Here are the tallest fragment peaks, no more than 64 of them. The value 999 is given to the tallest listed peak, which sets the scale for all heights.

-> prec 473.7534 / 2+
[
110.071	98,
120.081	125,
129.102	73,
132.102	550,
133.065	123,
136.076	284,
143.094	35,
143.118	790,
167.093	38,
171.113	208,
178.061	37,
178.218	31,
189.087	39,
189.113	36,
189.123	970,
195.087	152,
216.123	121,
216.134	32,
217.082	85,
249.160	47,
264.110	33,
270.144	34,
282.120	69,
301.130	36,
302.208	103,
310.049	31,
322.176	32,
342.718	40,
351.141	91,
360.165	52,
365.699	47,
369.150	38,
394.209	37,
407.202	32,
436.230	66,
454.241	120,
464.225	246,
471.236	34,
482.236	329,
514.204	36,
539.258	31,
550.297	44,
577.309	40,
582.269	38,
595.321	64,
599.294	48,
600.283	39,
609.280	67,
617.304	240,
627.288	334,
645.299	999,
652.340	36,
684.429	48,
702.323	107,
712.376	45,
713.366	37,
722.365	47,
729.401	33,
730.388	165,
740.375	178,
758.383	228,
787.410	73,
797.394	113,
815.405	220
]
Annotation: 132.102 (y1), 189.123 (y2), 302.208 (y3), 195.087 (b2), 282.120 (b3), 369.150 (b4), 482.236 (b5), 645.299 (b6), 758.383 (b7), 815.405 (b8), 171.113 (y2-H2O), 264.110 (b3-H2O), 351.141 (b4-H2O), 464.225 (b5-H2O), 627.288 (b6-H2O), 740.375 (b7-H2O), 797.394 (b8-H2O), 167.093 (a2), 454.241 (a5), 617.304 (a6), 730.388 (a7), 787.410 (a8), 110.071 (imm H), 136.076 (imm Y)
Possible peptides: {"GHSSLYLGI": "firm"}
Error: +0.3 ppm
Explained intensity: 68%
Bonds covered: 7 of 8
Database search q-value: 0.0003
Taxon: Homo sapiens
Observed mass: 945.492 Da

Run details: Sample: Homo sapiens. Digestion: none; peptides measured without protease treatment. Instrument: Orbitrap Fusion Lumos, HCD.